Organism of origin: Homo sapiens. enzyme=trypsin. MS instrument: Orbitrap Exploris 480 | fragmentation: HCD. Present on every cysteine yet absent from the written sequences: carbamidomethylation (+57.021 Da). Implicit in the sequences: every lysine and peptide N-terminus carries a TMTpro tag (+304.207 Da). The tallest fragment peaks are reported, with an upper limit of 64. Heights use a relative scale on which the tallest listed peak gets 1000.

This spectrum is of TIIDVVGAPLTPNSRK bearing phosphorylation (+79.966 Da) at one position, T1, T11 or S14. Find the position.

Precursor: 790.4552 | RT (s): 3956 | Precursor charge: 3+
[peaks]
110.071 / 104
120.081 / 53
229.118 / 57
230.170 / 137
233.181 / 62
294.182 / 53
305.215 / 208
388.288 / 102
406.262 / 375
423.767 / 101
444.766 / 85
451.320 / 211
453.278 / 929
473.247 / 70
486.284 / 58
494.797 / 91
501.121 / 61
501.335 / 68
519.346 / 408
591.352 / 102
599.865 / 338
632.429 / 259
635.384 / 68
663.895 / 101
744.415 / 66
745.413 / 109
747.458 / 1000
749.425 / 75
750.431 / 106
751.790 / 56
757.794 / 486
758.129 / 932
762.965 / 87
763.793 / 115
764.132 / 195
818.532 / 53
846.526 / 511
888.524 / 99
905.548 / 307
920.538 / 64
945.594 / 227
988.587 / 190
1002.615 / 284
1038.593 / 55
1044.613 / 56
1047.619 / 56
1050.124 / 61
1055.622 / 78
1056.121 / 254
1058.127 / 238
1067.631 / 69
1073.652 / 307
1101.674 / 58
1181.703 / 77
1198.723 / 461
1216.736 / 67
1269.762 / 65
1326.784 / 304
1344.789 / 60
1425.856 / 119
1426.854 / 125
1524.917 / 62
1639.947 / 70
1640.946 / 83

Site assignment: T11 (TIIDVVGAPLT(+79.97)PNSRK). The signal assigned to y5++ at 453.278 and y5+ at 905.548 is compatible with T11 and not with S14. The modification must be on T11, not on T1, to fit b2+ at 519.346, b4+ at 747.458 and b5+ at 846.526.

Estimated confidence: 0.99
Peak assignments: y1+ = 451.32; y5+ = 905.55; y5++ = 453.28; b1+ = 406.26; b2+ = 519.35; b3+ = 632.43; b4+ = 747.46; b5+ = 846.53; b6+ = 945.59; b7+ = 1002.62; b8+ = 1073.65; y5-NH3+ = 888.52; y5-NH3++ = 444.77; y6-H3PO4+ = 988.59; y6-H3PO4++ = 494.80; y7-H3PO4+ = 1101.67; y8-H3PO4+ = 1198.72; y8-H3PO4++ = 599.87; y9-H3PO4+ = 1269.76; y9-H3PO4++ = 635.38; y10-H3PO4+ = 1326.78; y10-H3PO4++ = 663.90; y11-H3PO4+ = 1425.86; y12-H3PO4+ = 1524.92; y12-H3PO4++ = 762.97; y13-H3PO4+ = 1639.95; b2-H2O+ = 501.34; a5+ = 818.53; prec-H3PO4+++ = 757.79; int. ID = 229.12; intact tag = 305.22; prec-H3PO4+++ isotope = 758.13; y11-H3PO4+ isotope = 1426.85; y13-H3PO4+ isotope = 1640.95